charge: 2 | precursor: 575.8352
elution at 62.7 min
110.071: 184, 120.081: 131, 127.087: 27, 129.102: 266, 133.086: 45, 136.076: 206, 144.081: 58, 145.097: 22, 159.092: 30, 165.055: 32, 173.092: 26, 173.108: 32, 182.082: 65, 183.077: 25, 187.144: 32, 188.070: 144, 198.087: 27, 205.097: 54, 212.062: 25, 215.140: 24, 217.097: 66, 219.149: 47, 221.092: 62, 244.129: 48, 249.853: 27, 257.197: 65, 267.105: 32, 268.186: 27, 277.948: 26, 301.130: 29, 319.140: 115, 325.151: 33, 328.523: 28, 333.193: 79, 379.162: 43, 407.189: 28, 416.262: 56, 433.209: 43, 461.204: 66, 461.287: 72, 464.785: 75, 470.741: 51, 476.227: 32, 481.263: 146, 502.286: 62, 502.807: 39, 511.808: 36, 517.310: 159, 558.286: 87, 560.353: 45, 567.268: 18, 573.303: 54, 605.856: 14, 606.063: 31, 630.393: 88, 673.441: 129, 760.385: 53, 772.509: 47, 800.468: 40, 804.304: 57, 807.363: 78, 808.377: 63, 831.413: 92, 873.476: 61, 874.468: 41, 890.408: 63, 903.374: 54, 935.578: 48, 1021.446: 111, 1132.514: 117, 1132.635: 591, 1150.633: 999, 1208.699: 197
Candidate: QSYVLVKKW (very high, 99%)
Modifications: none
Theoretical neutral mass: 1149.6546 Da
Intensity explained: 17%
Cleavages seen: 8 of 8
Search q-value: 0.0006
Protein match: Signal recognition particle subunit SRP68 (SRP68, Q9UHB9)
Protein positions: 471-479
Protein's organism: Homo sapiens
Precursor neutral mass: 1149.656 Da
Stretches of unproven order: none
Assigned peaks: 136.076 [Y immonium], 159.092 [W immonium], 198.087 [b2-H2O], 205.097 [y1], 333.193 [y2], 379.162 [b3], 461.204 [b4-NH3], 461.287 [y3], 464.785 [b8-H2O(2+)], 511.808 [y8(2+)], 560.353 [y4], 573.303 [b5-H2O], 673.441 [y5], 772.509 [y6], 800.468 [b7-H2O], 935.578 [y7]

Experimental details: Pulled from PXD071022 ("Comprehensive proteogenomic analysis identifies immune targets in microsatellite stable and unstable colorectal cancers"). Biological source: Homo sapiens. Sample details: material: primary tumor tissue (colon); clinical group: colorectal adenocarcinoma; extract: HLA class I peptides (W6/32 immunoprecipitation). Which protease was used? None; the peptides were measured undigested. Spectrometer: Orbitrap Ascend.